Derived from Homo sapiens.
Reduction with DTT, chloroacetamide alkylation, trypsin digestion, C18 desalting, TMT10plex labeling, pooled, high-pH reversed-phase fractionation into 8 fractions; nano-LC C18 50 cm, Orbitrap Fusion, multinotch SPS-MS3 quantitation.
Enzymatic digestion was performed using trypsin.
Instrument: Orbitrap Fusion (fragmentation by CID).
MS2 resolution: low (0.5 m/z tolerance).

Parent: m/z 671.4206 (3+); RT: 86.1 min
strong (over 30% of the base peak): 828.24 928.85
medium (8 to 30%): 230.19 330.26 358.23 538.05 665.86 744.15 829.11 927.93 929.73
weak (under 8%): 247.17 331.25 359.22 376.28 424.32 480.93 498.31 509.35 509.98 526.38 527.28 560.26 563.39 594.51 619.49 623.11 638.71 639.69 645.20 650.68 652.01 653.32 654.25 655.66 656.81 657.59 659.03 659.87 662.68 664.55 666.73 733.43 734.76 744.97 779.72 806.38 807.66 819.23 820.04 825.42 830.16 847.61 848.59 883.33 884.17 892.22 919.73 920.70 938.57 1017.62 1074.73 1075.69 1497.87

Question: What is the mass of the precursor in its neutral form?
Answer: 2011.240 Da. Working: subtract the proton mass 1.00728 from the m/z, then multiply by 3.

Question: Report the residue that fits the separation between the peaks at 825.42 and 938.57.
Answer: Gap 113.15: leucine or isoleucine (L/I), residue mass 113.08.

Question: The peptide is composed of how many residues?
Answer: Residues: 13.

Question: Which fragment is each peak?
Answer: [(828.24, "y12++"), (358.23, "b1"), (744.15, "y10++"), (665.86, "p-H2O+++"), (330.26, "a1"), (538.05, "y6++"), (645.20, "y8++"), (526.38, "b3"), (1074.73, "y6"), (376.28, "y1"), (779.72, "y11++"), (594.51, "y7++"), (1075.69, "y6 isotope"), (847.61, "y3"), (825.42, "b6"), (733.43, "y2"), (527.28, "b3 isotope"), (848.59, "y3 isotope"), (938.57, "b7")]

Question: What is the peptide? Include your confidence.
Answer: (tmt)-QPAPTTIGGLNK(tmt)K(tmt)
ID confidence: confident

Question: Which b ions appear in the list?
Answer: b1, b3, b6 and b7.